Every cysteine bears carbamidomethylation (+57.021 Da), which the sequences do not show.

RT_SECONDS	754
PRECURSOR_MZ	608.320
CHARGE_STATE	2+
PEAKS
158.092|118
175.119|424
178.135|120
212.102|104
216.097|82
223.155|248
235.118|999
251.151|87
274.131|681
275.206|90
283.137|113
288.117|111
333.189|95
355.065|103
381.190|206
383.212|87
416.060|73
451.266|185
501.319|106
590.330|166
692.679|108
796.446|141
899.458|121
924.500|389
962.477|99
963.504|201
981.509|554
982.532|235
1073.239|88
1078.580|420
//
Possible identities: {"HPGGASVQVHAR": "99%"}
Formula: C51H82N20O15
Monoisotopic mass: 1214.6269 Da
Backbone bonds with an ion: 6 of 11
Protein: Polyketide synthase Pks13 (pks13, I6X8D2)
Position in protein: 1145-1156
Precursor neutral mass: 1214.625 Da
Peak annotations: 158.09 is y(1)-NH3; 175.12 is y(1); 212.10 is int PGG; 216.10 is int GAS; 235.12 is b(2); 274.13 is b(3)-H2O; 283.14 is int PGGA; 383.21 is y(3); 796.45 is y(7); 924.50 is y(9); 963.50 is y(10)-H2O; 981.51 is y(10); 1078.58 is y(11)

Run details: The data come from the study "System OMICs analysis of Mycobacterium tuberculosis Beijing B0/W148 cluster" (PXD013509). The sample is from Mycobacterium tuberculosis. Experimental condition: material: cells; medium: Middlebrook 7H9 with OADC; extract: whole-cell lysate, in-gel trypsin digest. Protease used: trypsin. MS instrument: Q Exactive.